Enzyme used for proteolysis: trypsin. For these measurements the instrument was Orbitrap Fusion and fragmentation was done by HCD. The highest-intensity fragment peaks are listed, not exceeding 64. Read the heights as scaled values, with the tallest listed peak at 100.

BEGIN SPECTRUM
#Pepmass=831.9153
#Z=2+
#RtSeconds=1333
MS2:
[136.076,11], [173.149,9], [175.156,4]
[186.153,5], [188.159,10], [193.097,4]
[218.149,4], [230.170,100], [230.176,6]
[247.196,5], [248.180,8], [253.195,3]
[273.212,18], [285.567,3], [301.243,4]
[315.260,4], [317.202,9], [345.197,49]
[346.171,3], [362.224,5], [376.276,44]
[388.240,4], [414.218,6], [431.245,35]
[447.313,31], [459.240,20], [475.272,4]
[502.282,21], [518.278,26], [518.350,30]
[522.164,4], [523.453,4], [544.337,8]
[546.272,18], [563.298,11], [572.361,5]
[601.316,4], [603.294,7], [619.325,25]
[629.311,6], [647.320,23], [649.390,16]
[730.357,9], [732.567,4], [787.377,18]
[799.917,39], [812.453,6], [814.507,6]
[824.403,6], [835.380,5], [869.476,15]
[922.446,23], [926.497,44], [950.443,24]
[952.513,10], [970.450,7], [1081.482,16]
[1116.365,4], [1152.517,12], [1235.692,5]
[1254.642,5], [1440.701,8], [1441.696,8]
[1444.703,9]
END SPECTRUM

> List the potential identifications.
[+229.1629]-DNSTM[+15.9949]GYMAAK[+229.1629], 99%

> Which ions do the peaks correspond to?
136.076: imm(Y), 230.170: intact tag, 317.202: a1, 345.197: b1, 376.276: y1, 431.245: a2, 447.313: y2, 459.240: b2, 518.278: a3, 518.350: y3, 546.272: b3, 619.325: a4, 629.311: b4-H2O, 647.320: b4, 649.390: y4, 730.357: b5-CH4SO, 787.377: b6-CH4SO, 799.917: parent-CH4SO++, 812.453: y5, 869.476: y6, 950.443: b7-CH4SO, 952.513: y7-CH4SO, 1081.482: b8-CH4SO, 1152.517: b9-CH4SO, 1254.642: y10-CH4SO

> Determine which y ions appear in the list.
y1, y2, y3, y4, y5 and y6.

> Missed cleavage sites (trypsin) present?
Missed sites: 0.

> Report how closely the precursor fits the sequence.
Calc. m/z 831.9152, error +0.1 ppm.